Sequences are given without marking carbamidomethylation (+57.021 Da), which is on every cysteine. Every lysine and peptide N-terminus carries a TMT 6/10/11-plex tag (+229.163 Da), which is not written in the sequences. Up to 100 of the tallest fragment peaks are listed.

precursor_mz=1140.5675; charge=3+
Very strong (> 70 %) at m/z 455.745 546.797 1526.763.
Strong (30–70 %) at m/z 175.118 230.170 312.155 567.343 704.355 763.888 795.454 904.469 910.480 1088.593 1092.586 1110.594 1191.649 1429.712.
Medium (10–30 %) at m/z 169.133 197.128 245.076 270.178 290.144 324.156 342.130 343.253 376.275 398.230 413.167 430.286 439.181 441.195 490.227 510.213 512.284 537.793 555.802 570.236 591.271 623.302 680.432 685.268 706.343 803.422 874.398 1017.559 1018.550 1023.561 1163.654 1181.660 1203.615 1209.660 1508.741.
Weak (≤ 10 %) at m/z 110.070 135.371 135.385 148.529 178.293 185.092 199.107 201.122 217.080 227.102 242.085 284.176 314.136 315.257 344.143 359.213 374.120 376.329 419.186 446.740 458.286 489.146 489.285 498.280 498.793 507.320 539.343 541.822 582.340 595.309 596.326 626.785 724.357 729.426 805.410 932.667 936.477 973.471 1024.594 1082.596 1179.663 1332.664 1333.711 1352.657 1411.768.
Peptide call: ISHLDDLSVPVDEEDPPEDALTVLTAEDR (confident)
PTMs: only the fixed ones; Explained intensity: 84%; Bonds covered: 23 of 28; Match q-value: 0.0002; Source protein: Pseudouridylate synthase 7 homolog (Pus7, Q91VU7); Residues: 147-175; Species: Mus musculus; Precursor neutral mass: 3418.681 Da; Residues the ladder does not order: P10-D15
Fragment ions: 175.118 y1; 290.144 y2; 419.186 y3; 490.227 y4; 591.271 y5; 704.355 y6; 803.422 y7; 904.469 y8; 1017.559 y9; 1088.593 y10; 1203.615 y11; 1332.664 y12; 1429.712 y13; 1526.763 y14; 763.888 y14²⁺; 343.253 b1; 430.286 b2; 567.343 b3; 284.176 b3²⁺; 680.432 b4; 795.454 b5; 398.230 b5²⁺; 910.480 b6; 455.745 b6²⁺; 1023.561 b7; 512.284 b7²⁺; 1110.594 b8; 555.802 b8²⁺; 1209.660 b9; 1508.741 y14-H2O; 446.740 b6-H2O²⁺; 1092.586 b8-H2O; 546.797 b8-H2O²⁺; 1191.649 b9-H2O; 596.326 b9-H2O²⁺; 315.257 a1; 539.343 a3; 1082.596 a8; 169.133 internal-VP-CO; 197.128 internal-VP; 199.107 internal-PE-CO; 201.122 internal-LS; 217.080 internal-DE-CO; 227.102 internal-PE; 245.076 internal-DE; 312.155 internal-PVD; 324.156 internal-PPE; 342.130 internal-EDP; 344.143 internal-LDD; 374.120 internal-DEE; 413.167 internal-PEDA; 439.181 internal-EDPP; 441.195 internal-PVDE; 489.146 internal-DEED; 570.236 internal-PVDEE; 623.302 internal-PPEDAL; 685.268 internal-PVDEED; 110.070 immonium H; 230.170 tag ion

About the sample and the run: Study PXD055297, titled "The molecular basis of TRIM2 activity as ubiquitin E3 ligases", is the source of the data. The study's record names Homo sapiens and Mus musculus. Experimental condition: method: TMT isobaric labelling, high pH reversed-phase fractionation, nanoLC-MS/MS DDA; fraction: fraction 7. Digestion of the proteins employed trypsin. The experiment used HCD for fragmentation.